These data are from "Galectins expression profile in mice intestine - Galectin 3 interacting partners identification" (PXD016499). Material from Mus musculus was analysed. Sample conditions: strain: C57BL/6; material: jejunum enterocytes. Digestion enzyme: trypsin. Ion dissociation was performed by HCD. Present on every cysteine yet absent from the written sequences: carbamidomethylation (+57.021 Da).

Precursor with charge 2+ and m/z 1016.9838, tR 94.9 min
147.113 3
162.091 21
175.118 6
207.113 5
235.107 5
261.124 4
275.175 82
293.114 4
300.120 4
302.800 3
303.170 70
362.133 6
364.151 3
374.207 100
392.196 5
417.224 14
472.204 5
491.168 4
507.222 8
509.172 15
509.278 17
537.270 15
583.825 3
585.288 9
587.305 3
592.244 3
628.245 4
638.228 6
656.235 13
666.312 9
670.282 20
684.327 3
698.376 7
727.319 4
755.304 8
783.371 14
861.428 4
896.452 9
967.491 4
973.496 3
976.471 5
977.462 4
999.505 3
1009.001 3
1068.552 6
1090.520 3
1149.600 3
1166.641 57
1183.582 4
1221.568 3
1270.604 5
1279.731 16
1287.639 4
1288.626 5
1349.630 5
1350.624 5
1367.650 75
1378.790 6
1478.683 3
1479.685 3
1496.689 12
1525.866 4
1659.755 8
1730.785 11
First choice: (+26)-LYAYEPSDTALLYDNMK (0.90)
Precursor mass error: +1.5 ppm | Explained intensity: 68% | Neutral mass: 2031.953 Da
Annotated peaks: 147.113 (y1), 392.196 (y3), 507.222 (y4), 670.282 (y5), 783.371 (y6), 896.452 (y7), 967.491 (y8), 1270.604 (y11), 1367.650 (y12), 684.327 (y12++), 1496.689 (y13), 1659.755 (y14), 1730.785 (y15), 303.170 (b2), 374.207 (b3), 537.270 (b4), 666.312 (b5), 261.124 (y2-NH3), 1349.630 (y12-H2O), 1350.624 (y12-NH3), 1478.683 (y13-H2O), 275.175 (a2), 509.278 (a4), 207.113 (YA-CO internal), 235.107 (YA internal), 293.114 (YE internal), 300.120 (PSD internal), 364.151 (AYE internal), 472.204 (PSDTA internal), 585.288 (PSDTAL internal), 1479.685 (y13-H2O iso1)